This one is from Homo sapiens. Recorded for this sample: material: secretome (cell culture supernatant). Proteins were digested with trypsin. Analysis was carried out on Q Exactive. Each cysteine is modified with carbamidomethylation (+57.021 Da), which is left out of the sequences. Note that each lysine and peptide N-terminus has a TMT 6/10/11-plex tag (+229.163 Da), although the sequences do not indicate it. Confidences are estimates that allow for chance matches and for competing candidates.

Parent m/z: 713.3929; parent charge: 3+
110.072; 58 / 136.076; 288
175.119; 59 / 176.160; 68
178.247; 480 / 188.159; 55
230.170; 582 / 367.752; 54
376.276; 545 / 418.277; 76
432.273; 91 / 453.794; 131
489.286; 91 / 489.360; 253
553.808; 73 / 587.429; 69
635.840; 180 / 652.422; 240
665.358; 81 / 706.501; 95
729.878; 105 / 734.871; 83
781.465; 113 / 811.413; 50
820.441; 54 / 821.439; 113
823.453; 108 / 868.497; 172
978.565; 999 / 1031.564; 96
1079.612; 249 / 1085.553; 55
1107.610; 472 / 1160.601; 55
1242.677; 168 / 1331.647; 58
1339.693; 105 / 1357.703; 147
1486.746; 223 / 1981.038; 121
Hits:
#1 KFEDEYSEYLK	99%
Modified residues: only the fixed ones; Calculated monoisotopic mass: 2137.1552 Da; Error: +0.8 ppm; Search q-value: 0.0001; Protein: Peptidyl-prolyl cis-trans isomerase-like 3 (PPIL3, Q9H2H8); Position in protein: 70-80; Observed mass: 2137.157 Da; Residues whose order the peaks leave open: none
Fragment assignments:
110.072; 58 (n/a) / 136.076; 288 (immonium Y)
175.119; 59 (n/a) / 176.160; 68 (n/a)
178.247; 480 (n/a) / 188.159; 55 (n/a)
230.170; 582 (intact tag) / 367.752; 54 (b(2) 2+)
376.276; 545 (y(1)) / 418.277; 76 (n/a)
432.273; 91 (b(3) 2+) / 453.794; 131 (n/a)
489.286; 91 (n/a) / 489.360; 253 (y(2))
553.808; 73 (n/a) / 587.429; 69 (b(1))
635.840; 180 (b(6) 2+) / 652.422; 240 (y(3))
665.358; 81 (n/a) / 706.501; 95 (a(2))
729.878; 105 (n/a) / 734.871; 83 (b(8)-H2O 2+)
781.465; 113 (y(4)) / 811.413; 50 (n/a)
820.441; 54 (n/a) / 821.439; 113 (n/a)
823.453; 108 (n/a) / 868.497; 172 (y(5))
978.565; 999 (b(4)) / 1031.564; 96 (y(6))
1079.612; 249 (a(5)) / 1085.553; 55 (n/a)
1107.610; 472 (b(5)) / 1160.601; 55 (y(7))
1242.677; 168 (n/a) / 1331.647; 58 (n/a)
1339.693; 105 (b(7)-H2O) / 1357.703; 147 (b(7))
1486.746; 223 (b(8)) / 1981.038; 121 (n/a)